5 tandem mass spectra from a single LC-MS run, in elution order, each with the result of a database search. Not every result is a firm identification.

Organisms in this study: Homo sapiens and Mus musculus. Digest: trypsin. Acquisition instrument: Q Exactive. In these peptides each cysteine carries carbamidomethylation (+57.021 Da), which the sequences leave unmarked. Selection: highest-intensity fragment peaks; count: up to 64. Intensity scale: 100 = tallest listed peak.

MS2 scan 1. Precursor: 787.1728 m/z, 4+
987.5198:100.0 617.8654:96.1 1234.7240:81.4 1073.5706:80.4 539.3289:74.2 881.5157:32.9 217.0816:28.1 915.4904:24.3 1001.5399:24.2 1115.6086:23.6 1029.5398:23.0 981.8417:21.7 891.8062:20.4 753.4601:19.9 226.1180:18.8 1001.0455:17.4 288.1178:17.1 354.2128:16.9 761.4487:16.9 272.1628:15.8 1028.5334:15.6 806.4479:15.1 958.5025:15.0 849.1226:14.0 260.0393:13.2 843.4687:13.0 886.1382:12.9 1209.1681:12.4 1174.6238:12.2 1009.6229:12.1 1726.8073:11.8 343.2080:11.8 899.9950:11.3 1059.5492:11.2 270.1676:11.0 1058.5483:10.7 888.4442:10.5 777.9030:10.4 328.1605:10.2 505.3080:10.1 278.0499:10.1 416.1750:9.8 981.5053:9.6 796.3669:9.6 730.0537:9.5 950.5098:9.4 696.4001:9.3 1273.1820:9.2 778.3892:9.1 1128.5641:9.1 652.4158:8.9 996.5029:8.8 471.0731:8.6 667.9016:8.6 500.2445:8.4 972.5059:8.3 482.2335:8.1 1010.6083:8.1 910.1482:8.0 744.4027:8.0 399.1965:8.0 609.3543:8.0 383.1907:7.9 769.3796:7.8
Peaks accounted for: 987.5198 = y27^3, 617.8654 = y11^2, 1234.7240 = y11, 539.3289 = y5, 881.5157 = y8, 217.0816 = int SE, 915.4904 = y25^3, 1001.5399 = y18^2 13C, 1115.6086 = y20^2, 891.8062 = y24^3, 753.4601 = y7, 226.1180 = int PQ, 1001.0455 = y18^2, 288.1178 = int SEA, 354.2128 = int PQK, 761.4487 = y14^2, 272.1628 = b3, 958.5025 = b27^3, 849.1226 = y23^3, 1009.6229 = y9, 343.2080 = y3, 899.9950 = y16^2, 270.1676 = y5^2, 505.3080 = y9^2, 416.1750 = int SEAQ, 950.5098 = y17^2, 696.4001 = int PQKQTL, 1273.1820 = y23^2, 652.4158 = y6, 609.3543 = y11-17^2, 383.1907 = b4-18
Match: AISEAQESVTKTTNYSTVPQKQTLPVAPR selected as M+1, almost certain, 98%
Modifications: none; Source protein: Zinc finger CCCH domain-containing protein 14 (ZC3H14, Q6PJT7); Protein's organism: Homo sapiens; Observed mass: 3144.662 Da (M+1 peak)

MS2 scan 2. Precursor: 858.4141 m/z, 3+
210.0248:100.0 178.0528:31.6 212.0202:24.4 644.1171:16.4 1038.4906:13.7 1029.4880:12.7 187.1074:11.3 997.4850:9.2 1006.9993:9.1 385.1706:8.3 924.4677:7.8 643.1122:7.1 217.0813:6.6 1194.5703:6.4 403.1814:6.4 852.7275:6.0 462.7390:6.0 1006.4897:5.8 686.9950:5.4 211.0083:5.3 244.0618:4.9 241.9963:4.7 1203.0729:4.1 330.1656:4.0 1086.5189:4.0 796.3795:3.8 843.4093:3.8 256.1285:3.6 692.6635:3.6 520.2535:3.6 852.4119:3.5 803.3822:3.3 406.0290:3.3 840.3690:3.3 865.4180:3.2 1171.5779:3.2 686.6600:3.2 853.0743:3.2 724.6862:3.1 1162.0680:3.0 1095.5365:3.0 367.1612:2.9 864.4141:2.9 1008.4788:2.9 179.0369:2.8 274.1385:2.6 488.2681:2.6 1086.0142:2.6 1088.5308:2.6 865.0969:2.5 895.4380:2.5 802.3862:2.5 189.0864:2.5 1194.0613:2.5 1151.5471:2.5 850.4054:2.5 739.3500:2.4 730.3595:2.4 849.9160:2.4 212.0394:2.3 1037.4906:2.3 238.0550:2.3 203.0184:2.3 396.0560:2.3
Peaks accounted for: 1029.4880 = y16^2, 187.1074 = b2, 997.4850 = y16-64^2, 385.1706 = b4-18, 924.4677 = y7, 1194.5703 = y19^2 13C, 403.1814 = b4, 852.7275 = prec-17^3, 462.7390 = y7^2, 1086.5189 = y17^2 13C, 796.3795 = y19^3, 256.1285 = b3-18, 852.4119 = prec-18^3, 1162.0680 = y19-64^2, 274.1385 = b3, 1086.0142 = y17^2, 1194.0613 = y19^2, 739.3500 = y5
Match: SVSELPIM[Oxidation]HQDWLN[Ammonia-loss]GKEFKCR, less likely, 25%; alternatively something unlisted, more likely than not, 75%
Observed mass: 2572.220 Da

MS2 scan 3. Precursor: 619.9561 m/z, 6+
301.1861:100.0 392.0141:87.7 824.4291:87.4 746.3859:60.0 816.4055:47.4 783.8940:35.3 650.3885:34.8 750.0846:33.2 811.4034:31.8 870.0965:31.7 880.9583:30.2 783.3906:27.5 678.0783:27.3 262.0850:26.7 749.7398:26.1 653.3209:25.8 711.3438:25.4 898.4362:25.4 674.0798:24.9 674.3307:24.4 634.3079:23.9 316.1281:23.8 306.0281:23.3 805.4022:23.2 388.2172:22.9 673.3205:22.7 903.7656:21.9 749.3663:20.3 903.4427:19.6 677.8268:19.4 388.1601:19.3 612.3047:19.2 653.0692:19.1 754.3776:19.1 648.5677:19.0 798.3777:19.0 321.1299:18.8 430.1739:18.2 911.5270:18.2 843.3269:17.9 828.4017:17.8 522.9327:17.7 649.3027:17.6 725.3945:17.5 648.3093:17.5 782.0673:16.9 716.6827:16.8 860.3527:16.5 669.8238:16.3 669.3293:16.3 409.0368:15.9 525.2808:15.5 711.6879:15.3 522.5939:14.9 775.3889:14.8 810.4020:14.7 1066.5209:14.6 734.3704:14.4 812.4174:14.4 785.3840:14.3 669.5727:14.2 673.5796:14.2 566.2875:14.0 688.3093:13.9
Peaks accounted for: 301.1861 = y3, 816.4055 = y22^3, 388.2172 = y4, 903.4427 = y24^3, 388.1601 = b3, 612.3047 = y6, 754.3776 = y20^3, 430.1739 = int NWE, 843.3269 = b8-17, 725.3945 = y7, 716.6827 = y19^3, 860.3527 = b8, 525.2808 = y5, 812.4174 = y8
Match: SNWEAGNTFTCSVLHEGLHNH[Oxidation]HTEKSLSHSPGK, less likely, 10%; alternatively SNWEAGNTFTCSVLH[Oxidation]EGLHNHHTEKSLSHSPGK, less likely, 10%; alternatively SNWEAGNTFTCSVLHEGLH[Oxidation]NHHTEKSLSHSPGK, less likely, 10%; alternatively SNWEAGNTFTCSVLHEGLHNHH[Oxidation]TEKSLSHSPGK, less likely, 10%; alternatively something unlisted, about even, 60%
These differ only in where the modification sits.
Observed mass: 3713.693 Da

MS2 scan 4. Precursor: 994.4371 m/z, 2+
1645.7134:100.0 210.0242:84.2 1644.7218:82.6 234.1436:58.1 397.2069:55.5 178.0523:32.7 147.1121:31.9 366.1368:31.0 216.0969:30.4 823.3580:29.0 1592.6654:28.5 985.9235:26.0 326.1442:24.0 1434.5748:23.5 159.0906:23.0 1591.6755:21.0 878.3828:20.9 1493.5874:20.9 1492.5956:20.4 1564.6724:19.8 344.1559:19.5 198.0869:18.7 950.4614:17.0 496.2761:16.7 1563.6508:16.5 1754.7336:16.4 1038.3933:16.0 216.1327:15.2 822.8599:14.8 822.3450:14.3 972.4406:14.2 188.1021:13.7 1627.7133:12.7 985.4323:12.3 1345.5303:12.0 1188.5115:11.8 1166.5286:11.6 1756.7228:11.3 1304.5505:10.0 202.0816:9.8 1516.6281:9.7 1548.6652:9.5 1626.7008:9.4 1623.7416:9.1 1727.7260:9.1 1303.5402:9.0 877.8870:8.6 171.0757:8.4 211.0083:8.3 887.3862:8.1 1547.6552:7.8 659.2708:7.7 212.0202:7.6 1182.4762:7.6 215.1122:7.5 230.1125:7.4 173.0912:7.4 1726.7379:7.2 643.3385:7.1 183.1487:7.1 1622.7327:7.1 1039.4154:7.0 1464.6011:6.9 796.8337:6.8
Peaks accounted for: 1645.7134 = y14 13C, 1644.7218 = y14, 234.1436 = y2, 397.2069 = y3, 147.1121 = y1, 216.0969 = b2, 823.3580 = y14^2 13C, 1592.6654 = b14 13C, 985.9235 = prec-17^2, 326.1442 = b3-18, 1434.5748 = y12, 1591.6755 = b14, 878.3828 = y15-17^2, 1493.5874 = b13 13C, 1492.5956 = b13, 344.1559 = b3, 198.0869 = b2-18, 950.4614 = y8, 496.2761 = y4, 1754.7336 = b15, 216.1327 = y2-18, 822.8599 = y14^2, 822.3450 = b7, 188.1021 = a2, 1627.7133 = y14-17, 985.4323 = prec-18^2, 1345.5303 = b12, 1166.5286 = y10, 1304.5505 = y11 13C, 1548.6652 = y13 13C, 1626.7008 = y14-18, 1303.5402 = y11, 877.8870 = y15-18^2, 1547.6552 = y13, 1182.4762 = b11, 230.1125 = int TQ, 1726.7379 = a15, 643.3385 = y5, 1464.6011 = a13
Match: NTQPIMDTDGSYFVYSK with a sodium ion in place of a proton (+21.982 Da) (unlocalised), highly likely, 90%
Observed mass: 1986.860 Da

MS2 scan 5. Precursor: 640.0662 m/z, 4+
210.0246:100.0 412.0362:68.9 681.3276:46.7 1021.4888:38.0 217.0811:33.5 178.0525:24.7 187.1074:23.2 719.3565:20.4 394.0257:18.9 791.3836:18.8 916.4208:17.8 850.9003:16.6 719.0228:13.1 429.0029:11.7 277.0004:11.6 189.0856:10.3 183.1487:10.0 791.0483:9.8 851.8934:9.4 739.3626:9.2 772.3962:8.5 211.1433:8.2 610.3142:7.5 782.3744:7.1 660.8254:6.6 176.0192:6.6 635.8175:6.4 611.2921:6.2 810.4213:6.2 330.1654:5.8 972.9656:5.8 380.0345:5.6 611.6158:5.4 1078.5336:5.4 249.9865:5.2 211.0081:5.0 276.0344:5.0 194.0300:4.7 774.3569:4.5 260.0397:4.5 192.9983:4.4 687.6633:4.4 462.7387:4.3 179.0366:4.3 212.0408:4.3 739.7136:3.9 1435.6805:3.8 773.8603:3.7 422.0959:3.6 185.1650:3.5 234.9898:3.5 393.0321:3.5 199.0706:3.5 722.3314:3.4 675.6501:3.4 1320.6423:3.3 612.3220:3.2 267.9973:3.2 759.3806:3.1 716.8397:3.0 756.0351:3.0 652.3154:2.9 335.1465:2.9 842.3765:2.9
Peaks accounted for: 681.3276 = y16^3, 1021.4888 = y8, 187.1074 = b2, 719.3565 = y17^3 13C, 791.3836 = y19^3 13C, 916.4208 = y14^2, 850.9003 = y13^2, 719.0228 = y17^3, 791.0483 = y19^3, 739.3626 = y5, 610.3142 = y4, 782.3744 = y12^2, 660.8254 = y10^2, 635.8175 = prec-17^4, 611.2921 = y14^3, 330.1654 = int SEL, 972.9656 = y15^2, 774.3569 = y12-17^2 13C, 462.7387 = y7^2, 1435.6805 = y11, 773.8603 = y12-17^2, 722.3314 = y5-17, 1320.6423 = y10, 652.3154 = y10-17^2, 335.1465 = y2, 842.3765 = y13-17^2
Match: SVSELPIMHQDWLN[Ammonia-loss]GKEFKCR, more likely than not, 75%; alternatively something unlisted, less likely, 25%
Observed mass: 2556.236 Da